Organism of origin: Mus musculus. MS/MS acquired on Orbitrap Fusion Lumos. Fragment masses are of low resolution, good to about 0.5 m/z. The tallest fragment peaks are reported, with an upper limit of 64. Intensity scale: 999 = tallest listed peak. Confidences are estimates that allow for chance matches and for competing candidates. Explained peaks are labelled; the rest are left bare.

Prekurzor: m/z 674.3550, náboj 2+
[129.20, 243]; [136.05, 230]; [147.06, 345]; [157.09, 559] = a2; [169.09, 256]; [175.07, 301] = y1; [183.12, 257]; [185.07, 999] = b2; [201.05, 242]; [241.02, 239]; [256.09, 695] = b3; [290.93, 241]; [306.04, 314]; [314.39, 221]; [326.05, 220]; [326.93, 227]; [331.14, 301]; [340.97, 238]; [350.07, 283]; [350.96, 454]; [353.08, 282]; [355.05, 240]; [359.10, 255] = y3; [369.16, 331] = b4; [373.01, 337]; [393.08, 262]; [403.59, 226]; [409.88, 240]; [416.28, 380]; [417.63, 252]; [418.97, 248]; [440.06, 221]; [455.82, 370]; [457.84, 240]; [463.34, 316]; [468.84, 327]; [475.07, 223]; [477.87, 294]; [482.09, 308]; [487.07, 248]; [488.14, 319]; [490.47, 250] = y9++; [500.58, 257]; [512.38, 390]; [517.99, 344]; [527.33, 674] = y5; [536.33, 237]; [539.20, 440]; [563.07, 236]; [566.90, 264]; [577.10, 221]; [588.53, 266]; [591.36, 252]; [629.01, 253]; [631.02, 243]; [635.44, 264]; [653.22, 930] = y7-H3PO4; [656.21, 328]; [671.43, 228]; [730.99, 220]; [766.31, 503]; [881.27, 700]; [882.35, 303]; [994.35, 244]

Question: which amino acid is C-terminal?
Arginine (R)

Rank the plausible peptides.
ALALDLGS[+79.9663]PAALR
Assignment confidence: 0.99